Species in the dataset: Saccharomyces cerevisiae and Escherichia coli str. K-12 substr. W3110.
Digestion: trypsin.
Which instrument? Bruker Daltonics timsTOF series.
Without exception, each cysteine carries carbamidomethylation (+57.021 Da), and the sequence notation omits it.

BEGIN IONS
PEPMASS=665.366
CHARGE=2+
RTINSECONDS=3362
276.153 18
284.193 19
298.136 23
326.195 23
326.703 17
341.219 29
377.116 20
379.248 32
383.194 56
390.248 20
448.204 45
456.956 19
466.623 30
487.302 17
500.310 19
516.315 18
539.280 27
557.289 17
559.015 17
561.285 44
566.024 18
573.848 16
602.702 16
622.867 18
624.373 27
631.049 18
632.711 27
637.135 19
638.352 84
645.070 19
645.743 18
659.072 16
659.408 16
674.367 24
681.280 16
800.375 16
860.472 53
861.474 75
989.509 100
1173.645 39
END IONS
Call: (+43.01)-IALESVLLGDKE
Conf.: 85%
Chemical formula: C58H100N14O21
Calculated mass: 1328.7187 Da
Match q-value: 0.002
Taxon: Escherichia coli
Observed mass: 1328.717 Da
Residues whose order the peaks leave open: A2-L3, G9-D10, K11-E12
Labelled peaks: 276.153 [y2] | 448.204 [y4] | 561.285 [y5] | 674.367 [y6] | 860.472 [y8] | 989.509 [y9] | 1173.645 [y11] | 341.219 [b3] | 557.289 [b5] | 539.280 [b5-H2O] | 638.352 [b6-H2O] | 284.193 [int. LLG]